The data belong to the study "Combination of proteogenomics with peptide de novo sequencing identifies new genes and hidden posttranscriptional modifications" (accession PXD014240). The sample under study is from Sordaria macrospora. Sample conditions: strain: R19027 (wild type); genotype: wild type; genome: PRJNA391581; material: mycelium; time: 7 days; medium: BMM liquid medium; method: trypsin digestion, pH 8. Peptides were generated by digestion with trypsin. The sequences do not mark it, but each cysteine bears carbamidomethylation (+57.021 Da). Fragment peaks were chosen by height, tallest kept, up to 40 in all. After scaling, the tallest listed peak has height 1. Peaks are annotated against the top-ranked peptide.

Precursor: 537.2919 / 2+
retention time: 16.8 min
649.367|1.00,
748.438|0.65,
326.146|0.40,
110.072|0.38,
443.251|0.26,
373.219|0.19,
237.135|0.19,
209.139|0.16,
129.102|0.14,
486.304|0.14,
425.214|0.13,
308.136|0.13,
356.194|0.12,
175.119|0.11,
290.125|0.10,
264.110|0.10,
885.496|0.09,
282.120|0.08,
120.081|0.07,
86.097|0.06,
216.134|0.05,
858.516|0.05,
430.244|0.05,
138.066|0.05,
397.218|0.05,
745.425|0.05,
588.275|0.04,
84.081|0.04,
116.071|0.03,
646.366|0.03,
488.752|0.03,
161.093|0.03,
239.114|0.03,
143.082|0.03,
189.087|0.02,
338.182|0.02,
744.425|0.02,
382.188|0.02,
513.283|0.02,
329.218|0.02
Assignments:
175.119  y1
373.219  y3
486.304  y4
649.367  y5
748.438  y6
885.496  y7
443.251  y7++
189.087  b2
326.146  b3
425.214  b4
588.275  b5
356.194  y3-NH3
308.136  b3-H2O
161.093  a2
397.218  a4
209.139  int. HV-CO
237.135  int. HV
239.114  int. TH
338.182  int. THV
513.283  int. HVYI
86.097  Imm-L/I
110.072  Imm-H
Peptide call: STHVYIPTR (0.99)
PTMs: none
Calculated monoisotopic mass: 1072.5665 Da
Matched intensity: 81%
From protein: 1,4-alpha-glucan-branching enzyme (SMACR_04163, A0A8S8ZS78)
Observed mass: 1072.569 Da
Peptide ends: one end was not made by the enzyme